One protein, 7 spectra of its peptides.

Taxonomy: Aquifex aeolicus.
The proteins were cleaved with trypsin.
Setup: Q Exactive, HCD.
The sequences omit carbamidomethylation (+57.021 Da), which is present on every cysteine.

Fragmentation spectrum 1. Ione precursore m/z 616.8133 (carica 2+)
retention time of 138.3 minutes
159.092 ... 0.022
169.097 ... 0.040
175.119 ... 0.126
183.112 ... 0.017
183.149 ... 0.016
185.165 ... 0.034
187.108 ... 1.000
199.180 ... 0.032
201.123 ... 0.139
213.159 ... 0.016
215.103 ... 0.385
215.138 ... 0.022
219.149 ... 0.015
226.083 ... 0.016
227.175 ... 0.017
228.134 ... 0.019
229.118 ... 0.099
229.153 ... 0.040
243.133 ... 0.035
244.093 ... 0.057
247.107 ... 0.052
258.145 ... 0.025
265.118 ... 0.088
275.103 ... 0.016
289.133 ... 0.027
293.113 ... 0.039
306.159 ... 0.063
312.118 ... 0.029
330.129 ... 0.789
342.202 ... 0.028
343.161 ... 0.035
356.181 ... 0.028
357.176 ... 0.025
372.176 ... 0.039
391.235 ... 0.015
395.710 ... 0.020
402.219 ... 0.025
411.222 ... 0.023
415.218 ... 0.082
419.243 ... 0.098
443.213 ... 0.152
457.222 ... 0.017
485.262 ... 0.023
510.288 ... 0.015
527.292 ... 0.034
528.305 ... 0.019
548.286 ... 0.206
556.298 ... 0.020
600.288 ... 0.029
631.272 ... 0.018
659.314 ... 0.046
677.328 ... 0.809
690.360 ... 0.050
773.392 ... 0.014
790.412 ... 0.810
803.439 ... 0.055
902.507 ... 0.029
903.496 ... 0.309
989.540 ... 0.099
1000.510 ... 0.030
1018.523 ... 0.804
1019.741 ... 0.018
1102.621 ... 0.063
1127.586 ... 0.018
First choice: DVDLIEEIMR
Estimated probability: 0.99
Annotated peaks:
159.092 ... 0.022 unknown
169.097 ... 0.040 unknown
175.119 ... 0.126 y1
183.112 ... 0.017 unknown
183.149 ... 0.016 unknown
185.165 ... 0.034 unknown
187.108 ... 1.000 a2
199.180 ... 0.032 internal LI-CO
201.123 ... 0.139 internal DL-CO
213.159 ... 0.016 unknown
215.103 ... 0.385 b2
215.138 ... 0.022 internal IE-CO
219.149 ... 0.015 unknown
226.083 ... 0.016 unknown
227.175 ... 0.017 internal LI
228.134 ... 0.019 unknown
229.118 ... 0.099 internal DL
229.153 ... 0.040 unknown
243.133 ... 0.035 internal IE
244.093 ... 0.057 unknown
247.107 ... 0.052 unknown
258.145 ... 0.025 unknown
265.118 ... 0.088 unknown
275.103 ... 0.016 unknown
289.133 ... 0.027 y2-NH3
293.113 ... 0.039 unknown
306.159 ... 0.063 y2
312.118 ... 0.029 b3-H2O
330.129 ... 0.789 b3
342.202 ... 0.028 internal DLI
343.161 ... 0.035 unknown
356.181 ... 0.028 unknown
357.176 ... 0.025 unknown
372.176 ... 0.039 internal IEE
391.235 ... 0.015 unknown
395.710 ... 0.020 y6^2+
402.219 ... 0.025 y3-NH3
411.222 ... 0.023 unknown
415.218 ... 0.082 a4
419.243 ... 0.098 y3
443.213 ... 0.152 b4
457.222 ... 0.017 unknown
485.262 ... 0.023 internal LIEE
510.288 ... 0.015 unknown
527.292 ... 0.034 unknown
528.305 ... 0.019 a5
548.286 ... 0.206 y4
556.298 ... 0.020 b5
600.288 ... 0.029 unknown
631.272 ... 0.018 unknown
659.314 ... 0.046 y5-H2O
677.328 ... 0.809 y5
690.360 ... 0.050 unknown
773.392 ... 0.014 y6-NH3
790.412 ... 0.810 y6
803.439 ... 0.055 unknown
902.507 ... 0.029 unknown
903.496 ... 0.309 y7
989.540 ... 0.099 unknown
1000.510 ... 0.030 y8-H2O
1018.523 ... 0.804 y8
1019.741 ... 0.018 unknown
1102.621 ... 0.063 unknown
1127.586 ... 0.018 unknown
Another precursor seems to contribute: EYINEVISVIYHTAAK (3+, m/z 617.33): b2 293.113, y5 527.292, y6 690.360, y7 803.439, y8 902.507, y9 989.540, y10 1102.621

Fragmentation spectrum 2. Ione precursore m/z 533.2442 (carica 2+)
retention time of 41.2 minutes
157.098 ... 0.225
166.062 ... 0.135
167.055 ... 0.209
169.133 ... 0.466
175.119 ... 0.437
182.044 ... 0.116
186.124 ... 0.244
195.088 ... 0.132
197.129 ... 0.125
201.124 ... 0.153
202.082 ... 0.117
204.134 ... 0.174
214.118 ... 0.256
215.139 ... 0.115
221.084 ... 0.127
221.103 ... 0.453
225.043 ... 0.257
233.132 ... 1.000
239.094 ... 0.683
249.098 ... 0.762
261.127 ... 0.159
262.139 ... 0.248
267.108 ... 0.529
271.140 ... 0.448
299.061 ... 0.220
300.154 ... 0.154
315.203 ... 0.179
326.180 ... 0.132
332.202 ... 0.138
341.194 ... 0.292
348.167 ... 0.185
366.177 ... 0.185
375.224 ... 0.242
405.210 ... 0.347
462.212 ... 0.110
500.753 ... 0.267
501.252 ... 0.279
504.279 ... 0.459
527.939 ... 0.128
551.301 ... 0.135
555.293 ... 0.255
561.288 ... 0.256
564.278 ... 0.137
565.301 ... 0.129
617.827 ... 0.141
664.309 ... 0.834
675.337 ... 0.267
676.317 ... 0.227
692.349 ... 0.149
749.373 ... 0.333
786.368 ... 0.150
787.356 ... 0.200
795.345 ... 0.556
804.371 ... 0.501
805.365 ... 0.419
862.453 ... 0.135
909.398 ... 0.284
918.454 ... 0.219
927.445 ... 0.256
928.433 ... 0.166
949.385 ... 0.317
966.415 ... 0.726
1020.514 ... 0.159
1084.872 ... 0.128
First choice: VGNMCVTER
Estimated probability: 0.99
Annotated peaks:
157.098 ... 0.225 b2
166.062 ... 0.135 unknown
167.055 ... 0.209 unknown
169.133 ... 0.466 unknown
175.119 ... 0.437 y1
182.044 ... 0.116 unknown
186.124 ... 0.244 unknown
195.088 ... 0.132 unknown
197.129 ... 0.125 unknown
201.124 ... 0.153 unknown
202.082 ... 0.117 unknown
204.134 ... 0.174 unknown
214.118 ... 0.256 unknown
215.139 ... 0.115 unknown
221.084 ... 0.127 unknown
221.103 ... 0.453 unknown
225.043 ... 0.257 unknown
233.132 ... 1.000 unknown
239.094 ... 0.683 unknown
249.098 ... 0.762 unknown
261.127 ... 0.159 unknown
262.139 ... 0.248 unknown
267.108 ... 0.529 unknown
271.140 ... 0.448 b3
299.061 ... 0.220 unknown
300.154 ... 0.154 unknown
315.203 ... 0.179 unknown
326.180 ... 0.132 unknown
332.202 ... 0.138 unknown
341.194 ... 0.292 unknown
348.167 ... 0.185 unknown
366.177 ... 0.185 unknown
375.224 ... 0.242 unknown
405.210 ... 0.347 y3
462.212 ... 0.110 unknown
500.753 ... 0.267 unknown
501.252 ... 0.279 unknown
504.279 ... 0.459 y4
527.939 ... 0.128 unknown
551.301 ... 0.135 unknown
555.293 ... 0.255 unknown
561.288 ... 0.256 unknown
564.278 ... 0.137 unknown
565.301 ... 0.129 unknown
617.827 ... 0.141 unknown
664.309 ... 0.834 y5
675.337 ... 0.267 unknown
676.317 ... 0.227 unknown
692.349 ... 0.149 unknown
749.373 ... 0.333 unknown
786.368 ... 0.150 unknown
787.356 ... 0.200 unknown
795.345 ... 0.556 y6
804.371 ... 0.501 unknown
805.365 ... 0.419 unknown
862.453 ... 0.135 unknown
909.398 ... 0.284 y7
918.454 ... 0.219 unknown
927.445 ... 0.256 unknown
928.433 ... 0.166 unknown
949.385 ... 0.317 y8-NH3
966.415 ... 0.726 y8
1020.514 ... 0.159 unknown
1084.872 ... 0.128 unknown
Another precursor seems to contribute: EHVNVGTIGHVDHGK (3+, m/z 533.61): y2 204.134, b2 267.108, y3 341.194, b3 366.177, y5 555.293, y6 692.349, y7 749.373, y8 862.453

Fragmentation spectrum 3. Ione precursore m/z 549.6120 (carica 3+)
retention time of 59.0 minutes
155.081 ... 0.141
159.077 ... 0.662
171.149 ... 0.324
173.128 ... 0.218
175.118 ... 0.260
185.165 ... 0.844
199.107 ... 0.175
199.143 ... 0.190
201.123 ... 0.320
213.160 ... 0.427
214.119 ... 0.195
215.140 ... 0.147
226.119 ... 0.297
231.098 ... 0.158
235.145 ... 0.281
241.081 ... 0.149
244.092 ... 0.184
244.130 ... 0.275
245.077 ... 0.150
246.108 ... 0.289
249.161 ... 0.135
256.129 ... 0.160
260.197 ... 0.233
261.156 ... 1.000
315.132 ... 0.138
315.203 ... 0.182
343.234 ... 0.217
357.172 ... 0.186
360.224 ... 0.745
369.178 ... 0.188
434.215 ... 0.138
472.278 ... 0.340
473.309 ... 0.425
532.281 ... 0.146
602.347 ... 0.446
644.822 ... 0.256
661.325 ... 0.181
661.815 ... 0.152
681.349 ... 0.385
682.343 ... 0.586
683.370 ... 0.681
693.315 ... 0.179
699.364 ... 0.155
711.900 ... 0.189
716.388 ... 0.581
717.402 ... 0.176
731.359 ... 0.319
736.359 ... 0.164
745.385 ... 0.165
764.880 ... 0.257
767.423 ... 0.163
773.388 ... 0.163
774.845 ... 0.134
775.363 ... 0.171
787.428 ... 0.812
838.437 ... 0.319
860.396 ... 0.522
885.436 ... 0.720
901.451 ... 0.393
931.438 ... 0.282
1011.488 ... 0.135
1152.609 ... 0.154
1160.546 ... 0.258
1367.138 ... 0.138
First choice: TGSLKDEEANELVNK
Estimated probability: 0.99
Annotated peaks:
155.081 ... 0.141 unknown
159.077 ... 0.662 b2
171.149 ... 0.324 unknown
173.128 ... 0.218 internal SL-CO
175.118 ... 0.260 unknown
185.165 ... 0.844 internal LV-CO
199.107 ... 0.175 unknown
199.143 ... 0.190 unknown
201.123 ... 0.320 internal SL
213.160 ... 0.427 internal LV
214.119 ... 0.195 internal VN
215.140 ... 0.147 unknown
226.119 ... 0.297 unknown
231.098 ... 0.158 unknown
235.145 ... 0.281 b5-H2O^2+
241.081 ... 0.149 unknown
244.092 ... 0.184 internal NE
244.130 ... 0.275 y2-NH3
245.077 ... 0.150 internal DE
246.108 ... 0.289 b3
249.161 ... 0.135 unknown
256.129 ... 0.160 unknown
260.197 ... 0.233 unknown
261.156 ... 1.000 y2
315.132 ... 0.138 internal EAN
315.203 ... 0.182 unknown
343.234 ... 0.217 unknown
357.172 ... 0.186 b7-H2O^2+
360.224 ... 0.745 y3
369.178 ... 0.188 unknown
434.215 ... 0.138 unknown
472.278 ... 0.340 unknown
473.309 ... 0.425 y4
532.281 ... 0.146 unknown
602.347 ... 0.446 y5
644.822 ... 0.256 y11^2+
661.325 ... 0.181 unknown
661.815 ... 0.152 unknown
681.349 ... 0.385 unknown
682.343 ... 0.586 unknown
683.370 ... 0.681 unknown
693.315 ... 0.179 unknown
699.364 ... 0.155 y6-NH3
711.900 ... 0.189 unknown
716.388 ... 0.581 y6
717.402 ... 0.176 unknown
731.359 ... 0.319 b7
736.359 ... 0.164 y13-NH3^2+
745.385 ... 0.165 unknown
764.880 ... 0.257 y14-NH3^2+
767.423 ... 0.163 unknown
773.388 ... 0.163 y14^2+
774.845 ... 0.134 unknown
775.363 ... 0.171 unknown
787.428 ... 0.812 y7
838.437 ... 0.319 unknown
860.396 ... 0.522 b8
885.436 ... 0.720 unknown
901.451 ... 0.393 unknown
931.438 ... 0.282 b9
1011.488 ... 0.135 unknown
1152.609 ... 0.154 unknown
1160.546 ... 0.258 y10
1367.138 ... 0.138 unknown

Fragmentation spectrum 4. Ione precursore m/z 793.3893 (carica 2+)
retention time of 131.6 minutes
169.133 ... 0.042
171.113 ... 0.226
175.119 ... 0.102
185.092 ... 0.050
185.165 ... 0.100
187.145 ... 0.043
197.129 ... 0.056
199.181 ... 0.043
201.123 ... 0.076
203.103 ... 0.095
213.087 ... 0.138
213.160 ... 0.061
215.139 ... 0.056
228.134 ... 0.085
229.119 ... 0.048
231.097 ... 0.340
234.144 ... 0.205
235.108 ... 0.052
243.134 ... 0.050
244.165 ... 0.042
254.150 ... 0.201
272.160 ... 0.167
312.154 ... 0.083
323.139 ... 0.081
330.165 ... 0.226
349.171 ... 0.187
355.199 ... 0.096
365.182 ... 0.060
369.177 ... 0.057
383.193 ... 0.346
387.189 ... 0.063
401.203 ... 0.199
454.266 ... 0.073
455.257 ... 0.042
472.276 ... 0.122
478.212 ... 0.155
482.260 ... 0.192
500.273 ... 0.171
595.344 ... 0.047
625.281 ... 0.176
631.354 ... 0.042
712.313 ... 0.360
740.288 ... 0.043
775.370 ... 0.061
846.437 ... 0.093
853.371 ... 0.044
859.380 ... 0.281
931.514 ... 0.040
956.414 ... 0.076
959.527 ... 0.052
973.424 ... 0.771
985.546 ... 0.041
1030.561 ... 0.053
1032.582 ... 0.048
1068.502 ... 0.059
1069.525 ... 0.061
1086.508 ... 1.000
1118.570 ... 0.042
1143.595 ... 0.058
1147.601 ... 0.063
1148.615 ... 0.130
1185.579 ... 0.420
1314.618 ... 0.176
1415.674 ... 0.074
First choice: GLTEVINFSFEDSK
Estimated probability: 0.99
Annotated peaks:
169.133 ... 0.042 unknown
171.113 ... 0.226 b2
175.119 ... 0.102 unknown
185.092 ... 0.050 unknown
185.165 ... 0.100 internal VI-CO
187.145 ... 0.043 internal LT-CO
197.129 ... 0.056 internal LT-H2O
199.181 ... 0.043 unknown
201.123 ... 0.076 internal EV-CO
203.103 ... 0.095 internal TE-CO
213.087 ... 0.138 internal TE-H2O
213.160 ... 0.061 internal VI
215.139 ... 0.056 internal LT
228.134 ... 0.085 internal IN
229.119 ... 0.048 internal EV
231.097 ... 0.340 internal TE
234.144 ... 0.205 y2
235.108 ... 0.052 internal FS
243.134 ... 0.050 unknown
244.165 ... 0.042 a3
254.150 ... 0.201 b3-H2O
272.160 ... 0.167 b3
312.154 ... 0.083 internal TEV-H2O
323.139 ... 0.081 unknown
330.165 ... 0.226 internal TEV
349.171 ... 0.187 y3
355.199 ... 0.096 unknown
365.182 ... 0.060 unknown
369.177 ... 0.057 unknown
383.193 ... 0.346 b4-H2O
387.189 ... 0.063 unknown
401.203 ... 0.199 b4
454.266 ... 0.073 unknown
455.257 ... 0.042 unknown
472.276 ... 0.122 a5
478.212 ... 0.155 y4
482.260 ... 0.192 b5-H2O
500.273 ... 0.171 b5
595.344 ... 0.047 b6-H2O
625.281 ... 0.176 y5
631.354 ... 0.042 unknown
712.313 ... 0.360 y6
740.288 ... 0.043 unknown
775.370 ... 0.061 unknown
846.437 ... 0.093 unknown
853.371 ... 0.044 unknown
859.380 ... 0.281 y7
931.514 ... 0.040 unknown
956.414 ... 0.076 unknown
959.527 ... 0.052 unknown
973.424 ... 0.771 y8
985.546 ... 0.041 unknown
1030.561 ... 0.053 unknown
1032.582 ... 0.048 unknown
1068.502 ... 0.059 y9-H2O
1069.525 ... 0.061 unknown
1086.508 ... 1.000 y9
1118.570 ... 0.042 unknown
1143.595 ... 0.058 unknown
1147.601 ... 0.063 unknown
1148.615 ... 0.130 unknown
1185.579 ... 0.420 y10
1314.618 ... 0.176 y11
1415.674 ... 0.074 y12

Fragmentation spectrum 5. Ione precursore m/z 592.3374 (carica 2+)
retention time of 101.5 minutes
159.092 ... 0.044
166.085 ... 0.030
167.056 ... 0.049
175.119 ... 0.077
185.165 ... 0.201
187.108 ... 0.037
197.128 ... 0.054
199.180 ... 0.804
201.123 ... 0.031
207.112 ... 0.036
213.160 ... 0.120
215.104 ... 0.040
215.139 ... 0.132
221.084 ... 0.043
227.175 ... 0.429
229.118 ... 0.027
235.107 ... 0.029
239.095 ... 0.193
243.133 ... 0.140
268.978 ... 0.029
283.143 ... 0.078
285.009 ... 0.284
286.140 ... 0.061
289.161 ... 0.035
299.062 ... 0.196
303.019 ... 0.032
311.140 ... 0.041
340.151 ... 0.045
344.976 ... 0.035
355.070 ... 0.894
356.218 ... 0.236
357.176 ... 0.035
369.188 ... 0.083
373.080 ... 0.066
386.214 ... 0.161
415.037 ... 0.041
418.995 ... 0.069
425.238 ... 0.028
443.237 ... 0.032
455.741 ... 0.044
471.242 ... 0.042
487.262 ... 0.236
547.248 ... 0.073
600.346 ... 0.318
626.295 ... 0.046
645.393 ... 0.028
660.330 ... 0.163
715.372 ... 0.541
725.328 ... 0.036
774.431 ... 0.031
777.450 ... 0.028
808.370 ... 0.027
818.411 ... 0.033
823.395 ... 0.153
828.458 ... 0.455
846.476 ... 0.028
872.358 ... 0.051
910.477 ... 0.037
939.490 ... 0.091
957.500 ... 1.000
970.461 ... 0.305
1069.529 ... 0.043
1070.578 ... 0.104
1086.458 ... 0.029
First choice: IIEIDITPNR
Estimated probability: 0.99
Annotated peaks:
159.092 ... 0.044 unknown
166.085 ... 0.030 unknown
167.056 ... 0.049 unknown
175.119 ... 0.077 y1
185.165 ... 0.201 unknown
187.108 ... 0.037 unknown
197.128 ... 0.054 internal IT-H2O
199.180 ... 0.804 a2
201.123 ... 0.031 internal ID-CO
207.112 ... 0.036 unknown
213.160 ... 0.120 unknown
215.104 ... 0.040 unknown
215.139 ... 0.132 internal IT
221.084 ... 0.043 unknown
227.175 ... 0.429 b2
229.118 ... 0.027 internal ID
235.107 ... 0.029 unknown
239.095 ... 0.193 unknown
243.133 ... 0.140 internal IE
268.978 ... 0.029 unknown
283.143 ... 0.078 unknown
285.009 ... 0.284 unknown
286.140 ... 0.061 unknown
289.161 ... 0.035 y2
299.062 ... 0.196 unknown
303.019 ... 0.032 unknown
311.140 ... 0.041 unknown
340.151 ... 0.045 unknown
344.976 ... 0.035 unknown
355.070 ... 0.894 unknown
356.218 ... 0.236 b3
357.176 ... 0.035 unknown
369.188 ... 0.083 y3-NH3
373.080 ... 0.066 unknown
386.214 ... 0.161 y3
415.037 ... 0.041 unknown
418.995 ... 0.069 unknown
425.238 ... 0.028 unknown
443.237 ... 0.032 unknown
455.741 ... 0.044 unknown
471.242 ... 0.042 internal IEID
487.262 ... 0.236 y4
547.248 ... 0.073 unknown
600.346 ... 0.318 y5
626.295 ... 0.046 unknown
645.393 ... 0.028 unknown
660.330 ... 0.163 unknown
715.372 ... 0.541 y6
725.328 ... 0.036 unknown
774.431 ... 0.031 unknown
777.450 ... 0.028 unknown
808.370 ... 0.027 unknown
818.411 ... 0.033 unknown
823.395 ... 0.153 unknown
828.458 ... 0.455 y7
846.476 ... 0.028 unknown
872.358 ... 0.051 unknown
910.477 ... 0.037 unknown
939.490 ... 0.091 y8-H2O
957.500 ... 1.000 y8
970.461 ... 0.305 unknown
1069.529 ... 0.043 unknown
1070.578 ... 0.104 y9
1086.458 ... 0.029 unknown

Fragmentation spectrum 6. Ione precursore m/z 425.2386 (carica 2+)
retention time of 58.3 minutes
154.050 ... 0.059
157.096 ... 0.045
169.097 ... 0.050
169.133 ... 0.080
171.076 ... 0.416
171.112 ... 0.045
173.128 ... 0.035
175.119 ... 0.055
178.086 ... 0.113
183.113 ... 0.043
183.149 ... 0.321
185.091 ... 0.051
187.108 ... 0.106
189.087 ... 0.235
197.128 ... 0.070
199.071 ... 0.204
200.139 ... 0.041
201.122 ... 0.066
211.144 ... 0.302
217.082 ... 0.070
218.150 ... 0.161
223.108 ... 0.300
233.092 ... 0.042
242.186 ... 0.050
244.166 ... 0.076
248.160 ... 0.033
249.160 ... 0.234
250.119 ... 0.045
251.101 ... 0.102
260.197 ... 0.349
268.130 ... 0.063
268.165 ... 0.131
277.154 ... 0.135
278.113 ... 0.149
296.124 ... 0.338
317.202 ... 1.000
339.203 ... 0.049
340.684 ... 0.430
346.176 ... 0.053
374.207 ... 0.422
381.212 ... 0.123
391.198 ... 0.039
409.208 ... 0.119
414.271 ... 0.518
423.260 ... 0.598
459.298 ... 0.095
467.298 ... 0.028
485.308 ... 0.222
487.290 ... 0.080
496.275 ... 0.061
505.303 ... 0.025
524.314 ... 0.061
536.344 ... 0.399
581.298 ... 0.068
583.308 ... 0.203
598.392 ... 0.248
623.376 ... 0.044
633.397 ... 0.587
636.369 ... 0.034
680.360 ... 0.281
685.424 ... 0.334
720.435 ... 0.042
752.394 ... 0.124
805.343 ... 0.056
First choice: ESPLYIK
Estimated probability: 0.99
Annotated peaks:
154.050 ... 0.059 unknown
157.096 ... 0.045 unknown
169.097 ... 0.050 unknown
169.133 ... 0.080 unknown
171.076 ... 0.416 unknown
171.112 ... 0.045 unknown
173.128 ... 0.035 unknown
175.119 ... 0.055 unknown
178.086 ... 0.113 unknown
183.113 ... 0.043 unknown
183.149 ... 0.321 unknown
185.091 ... 0.051 unknown
187.108 ... 0.106 unknown
189.087 ... 0.235 a2
197.128 ... 0.070 unknown
199.071 ... 0.204 b2-H2O
200.139 ... 0.041 unknown
201.122 ... 0.066 unknown
211.144 ... 0.302 unknown
217.082 ... 0.070 b2
218.150 ... 0.161 unknown
223.108 ... 0.300 unknown
233.092 ... 0.042 unknown
242.186 ... 0.050 y2-H2O
244.166 ... 0.076 unknown
248.160 ... 0.033 unknown
249.160 ... 0.234 unknown
250.119 ... 0.045 unknown
251.101 ... 0.102 unknown
260.197 ... 0.349 y2
268.130 ... 0.063 unknown
268.165 ... 0.131 unknown
277.154 ... 0.135 unknown
278.113 ... 0.149 unknown
296.124 ... 0.338 b3-H2O
317.202 ... 1.000 y5^2+
339.203 ... 0.049 unknown
340.684 ... 0.430 unknown
346.176 ... 0.053 unknown
374.207 ... 0.422 internal PLY
381.212 ... 0.123 unknown
391.198 ... 0.039 unknown
409.208 ... 0.119 b4-H2O
414.271 ... 0.518 unknown
423.260 ... 0.598 y3
459.298 ... 0.095 unknown
467.298 ... 0.028 unknown
485.308 ... 0.222 unknown
487.290 ... 0.080 internal PLYI
496.275 ... 0.061 unknown
505.303 ... 0.025 unknown
524.314 ... 0.061 unknown
536.344 ... 0.399 y4
581.298 ... 0.068 unknown
583.308 ... 0.203 unknown
598.392 ... 0.248 unknown
623.376 ... 0.044 unknown
633.397 ... 0.587 y5
636.369 ... 0.034 unknown
680.360 ... 0.281 unknown
685.424 ... 0.334 unknown
720.435 ... 0.042 y6
752.394 ... 0.124 unknown
805.343 ... 0.056 unknown

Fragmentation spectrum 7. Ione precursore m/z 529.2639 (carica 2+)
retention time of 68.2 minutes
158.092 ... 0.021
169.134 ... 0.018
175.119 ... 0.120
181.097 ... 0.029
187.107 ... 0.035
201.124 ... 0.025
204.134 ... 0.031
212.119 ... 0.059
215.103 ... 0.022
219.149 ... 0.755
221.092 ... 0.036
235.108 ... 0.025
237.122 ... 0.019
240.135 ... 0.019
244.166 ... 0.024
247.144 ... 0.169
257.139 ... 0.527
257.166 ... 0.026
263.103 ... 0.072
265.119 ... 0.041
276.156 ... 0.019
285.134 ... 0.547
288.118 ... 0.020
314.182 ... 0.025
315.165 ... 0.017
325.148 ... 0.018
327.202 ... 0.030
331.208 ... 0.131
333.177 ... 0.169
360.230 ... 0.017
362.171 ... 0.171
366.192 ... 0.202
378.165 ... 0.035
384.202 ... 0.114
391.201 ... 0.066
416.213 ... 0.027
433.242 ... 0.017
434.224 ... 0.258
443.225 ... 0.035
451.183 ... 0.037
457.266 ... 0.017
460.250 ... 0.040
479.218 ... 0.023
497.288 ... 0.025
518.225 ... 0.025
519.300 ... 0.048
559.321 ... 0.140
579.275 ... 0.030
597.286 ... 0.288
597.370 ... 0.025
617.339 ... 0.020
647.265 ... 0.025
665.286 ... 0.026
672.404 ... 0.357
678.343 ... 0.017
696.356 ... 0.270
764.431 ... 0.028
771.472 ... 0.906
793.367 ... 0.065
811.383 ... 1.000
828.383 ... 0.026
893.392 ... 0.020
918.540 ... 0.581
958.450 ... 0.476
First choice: VFDVYTGEK
Estimated probability: 0.99
Annotated peaks:
158.092 ... 0.021 unknown
169.134 ... 0.018 unknown
175.119 ... 0.120 unknown
181.097 ... 0.029 unknown
187.107 ... 0.035 internal DV-CO
201.124 ... 0.025 unknown
204.134 ... 0.031 unknown
212.119 ... 0.059 unknown
215.103 ... 0.022 internal DV
219.149 ... 0.755 a2
221.092 ... 0.036 unknown
235.108 ... 0.025 internal FD-CO
237.122 ... 0.019 internal YT-CO
240.135 ... 0.019 unknown
244.166 ... 0.024 unknown
247.144 ... 0.169 b2
257.139 ... 0.527 unknown
257.166 ... 0.026 unknown
263.103 ... 0.072 internal FD
265.119 ... 0.041 internal YT
276.156 ... 0.019 y2
285.134 ... 0.547 unknown
288.118 ... 0.020 internal TGE
314.182 ... 0.025 unknown
315.165 ... 0.017 y3-H2O
325.148 ... 0.018 unknown
327.202 ... 0.030 unknown
331.208 ... 0.131 unknown
333.177 ... 0.169 y3
360.230 ... 0.017 unknown
362.171 ... 0.171 b3
366.192 ... 0.202 unknown
378.165 ... 0.035 internal DVY
384.202 ... 0.114 unknown
391.201 ... 0.066 unknown
416.213 ... 0.027 y4-H2O
433.242 ... 0.017 unknown
434.224 ... 0.258 y4
443.225 ... 0.035 b4-H2O
451.183 ... 0.037 internal YTGE
457.266 ... 0.017 unknown
460.250 ... 0.040 unknown
479.218 ... 0.023 unknown
497.288 ... 0.025 unknown
518.225 ... 0.025 unknown
519.300 ... 0.048 unknown
559.321 ... 0.140 unknown
579.275 ... 0.030 y5-H2O
597.286 ... 0.288 y5
597.370 ... 0.025 unknown
617.339 ... 0.020 unknown
647.265 ... 0.025 unknown
665.286 ... 0.026 unknown
672.404 ... 0.357 unknown
678.343 ... 0.017 y6-H2O
696.356 ... 0.270 y6
764.431 ... 0.028 unknown
771.472 ... 0.906 unknown
793.367 ... 0.065 y7-H2O
811.383 ... 1.000 y7
828.383 ... 0.026 unknown
893.392 ... 0.020 unknown
918.540 ... 0.581 unknown
958.450 ... 0.476 y8
Another precursor seems to contribute: HFVIVEGVR (2+, m/z 528.30): y1 175.119, b2 285.134, y3 331.208, b3 384.202, y4 460.250, b4 497.288, y5 559.321, y6 672.404, y7 771.472, y8 918.540

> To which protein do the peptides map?
Phenylalanine--tRNA ligase beta subunit (pheT, O67620).

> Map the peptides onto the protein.
VGNMCVTER (99-107), IIEIDITPNR (156-165), ESPLYIK (224-230), DVDLIEEIMR (452-461), GLTEVINFSFEDSK (497-510), VFDVYTGEK (720-728), TGSLKDEEANELVNK (746-760).

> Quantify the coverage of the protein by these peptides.
74 out of 775 residues (10%).